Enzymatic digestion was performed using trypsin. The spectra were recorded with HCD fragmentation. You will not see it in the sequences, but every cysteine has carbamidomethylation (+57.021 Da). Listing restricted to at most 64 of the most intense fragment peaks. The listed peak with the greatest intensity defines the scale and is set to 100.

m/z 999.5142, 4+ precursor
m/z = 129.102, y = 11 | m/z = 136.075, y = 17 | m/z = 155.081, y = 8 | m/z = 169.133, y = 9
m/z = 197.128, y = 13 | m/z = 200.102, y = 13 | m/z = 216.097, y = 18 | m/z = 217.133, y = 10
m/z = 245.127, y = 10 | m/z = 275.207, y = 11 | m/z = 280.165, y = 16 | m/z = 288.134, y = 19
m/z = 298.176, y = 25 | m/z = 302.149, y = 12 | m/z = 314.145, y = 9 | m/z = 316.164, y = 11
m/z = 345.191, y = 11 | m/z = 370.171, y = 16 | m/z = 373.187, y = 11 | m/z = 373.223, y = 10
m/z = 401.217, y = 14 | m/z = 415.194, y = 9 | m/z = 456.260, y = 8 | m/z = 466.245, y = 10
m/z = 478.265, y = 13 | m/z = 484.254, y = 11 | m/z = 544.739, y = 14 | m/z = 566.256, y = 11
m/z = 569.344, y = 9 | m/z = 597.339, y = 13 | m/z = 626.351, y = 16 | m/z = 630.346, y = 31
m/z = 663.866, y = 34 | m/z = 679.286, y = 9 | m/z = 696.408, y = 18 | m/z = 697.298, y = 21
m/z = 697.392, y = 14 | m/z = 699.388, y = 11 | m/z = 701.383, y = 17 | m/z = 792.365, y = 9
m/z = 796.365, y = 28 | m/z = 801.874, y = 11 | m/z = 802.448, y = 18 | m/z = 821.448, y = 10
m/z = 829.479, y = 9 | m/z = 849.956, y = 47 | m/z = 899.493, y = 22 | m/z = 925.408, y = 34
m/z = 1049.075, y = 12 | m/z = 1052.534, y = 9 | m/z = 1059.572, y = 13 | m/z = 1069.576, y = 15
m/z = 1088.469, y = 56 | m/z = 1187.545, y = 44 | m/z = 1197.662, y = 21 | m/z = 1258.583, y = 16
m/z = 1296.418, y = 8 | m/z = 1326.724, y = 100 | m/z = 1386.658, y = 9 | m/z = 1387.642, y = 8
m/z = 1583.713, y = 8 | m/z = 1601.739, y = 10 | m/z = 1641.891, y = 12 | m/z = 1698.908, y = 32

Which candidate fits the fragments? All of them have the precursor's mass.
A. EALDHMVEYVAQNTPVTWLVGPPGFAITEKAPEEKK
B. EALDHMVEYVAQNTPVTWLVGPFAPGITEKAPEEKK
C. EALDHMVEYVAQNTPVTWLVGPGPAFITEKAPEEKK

Option B, EALDHMVEYVAQNTPVTWLVGPFAPGITEKAPEEKK. The b and y ion matches total 22 for A, 25 for B and 22 for C.

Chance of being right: 0.99
Fragment annotation:
129.102 → y1-H2O
136.075 → immonium Y
155.081 → GP internal
169.133 → PV-CO internal
197.128 → PV internal
200.102 → AQ internal
216.097 → NT internal
217.133 → PF-CO internal
245.127 → PF internal
275.207 → y2
280.165 → TPV-H2O internal
288.134 → TW internal
298.176 → TPV internal
302.149 → GPF internal
314.145 → AQN internal
316.164 → PFA internal
373.187 → GPFA internal
401.217 → TWL internal
415.194 → AQNT internal
456.260 → WLVG internal
484.254 → PVTW internal
544.739 → b9++
566.256 → b5
597.339 → PVTWL internal
626.351 → PGITEK internal
630.346 → y5
663.866 → y12++
679.286 → b6-H2O
696.408 → PVTWLV internal
697.298 → b6
699.388 → y13++
701.383 → y6
792.365 → b14-H2O++
796.365 → b7
821.448 → y15++
829.479 → y7
849.956 → y16++
899.493 → y17++
925.408 → b8
1049.075 → y19++
1059.572 → y9
1088.469 → b9
1187.545 → b10
1197.662 → y22++
1258.583 → b11
1326.724 → y12
1386.658 → b12
1583.713 → b14-H2O
1601.739 → b14
1641.891 → y15
1698.908 → y16